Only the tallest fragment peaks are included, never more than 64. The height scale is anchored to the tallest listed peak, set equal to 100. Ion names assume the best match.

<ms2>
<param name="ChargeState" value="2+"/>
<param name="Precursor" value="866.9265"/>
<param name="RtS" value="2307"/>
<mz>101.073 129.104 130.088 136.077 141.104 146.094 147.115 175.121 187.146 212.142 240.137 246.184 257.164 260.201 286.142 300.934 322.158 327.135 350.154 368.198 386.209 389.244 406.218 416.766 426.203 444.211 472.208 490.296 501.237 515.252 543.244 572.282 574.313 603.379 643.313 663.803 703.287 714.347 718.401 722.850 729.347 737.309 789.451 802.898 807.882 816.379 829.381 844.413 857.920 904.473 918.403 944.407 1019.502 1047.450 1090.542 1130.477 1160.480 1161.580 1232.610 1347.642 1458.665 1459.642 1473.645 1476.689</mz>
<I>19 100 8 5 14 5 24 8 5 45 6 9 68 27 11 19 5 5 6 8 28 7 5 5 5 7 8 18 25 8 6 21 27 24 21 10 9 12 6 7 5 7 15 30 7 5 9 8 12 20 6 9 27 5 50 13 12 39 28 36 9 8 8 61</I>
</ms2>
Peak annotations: 147.115 y1, 260.201 y2, 389.244 y3, 490.296 y4, 603.379 y5, 718.401 y6, 789.451 y7, 904.473 y8, 1019.502 y9, 1090.542 y10, 1161.580 y11, 1232.610 y12, 1347.642 y13, 1476.689 y14, 802.898 y15^2, 257.164 b2, 386.209 b3, 501.237 b4, 643.313 b6, 714.347 b7, 829.381 b8, 944.407 b9, 1130.477 b11, 1473.645 b14, 129.104 y1-18, 130.088 y1-17, 572.282 y11-18^2, 1458.665 y14-18, 240.137 b2-17, 368.198 b3-18, 663.803 b13-18^2, 101.073 a1, 857.920 precursor-18^2
Ranking:
  [+57.0215]-AKEDAAADDADLTELK - 0.85
Mods: carbamidomethylation on the N-terminus; Elemental formula: C71H117N19O31; Calculated monoisotopic mass: 1731.8163 Da; Explained intensity: 74%; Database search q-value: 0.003; Precursor neutral mass: 1731.838 Da; Order not fixed by the main ion series: none

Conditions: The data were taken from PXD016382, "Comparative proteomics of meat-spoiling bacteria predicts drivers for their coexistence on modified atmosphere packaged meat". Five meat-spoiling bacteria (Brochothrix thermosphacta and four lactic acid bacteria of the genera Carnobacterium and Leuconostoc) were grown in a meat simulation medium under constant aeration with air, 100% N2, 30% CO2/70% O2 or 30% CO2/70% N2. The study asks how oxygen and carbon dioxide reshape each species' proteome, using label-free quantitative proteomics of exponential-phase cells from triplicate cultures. The sample: material: bacterial cells; medium: meat simulation medium; time: exponential growth phase. Digest: trypsin. Acquired on Q Exactive HF-X with HCD.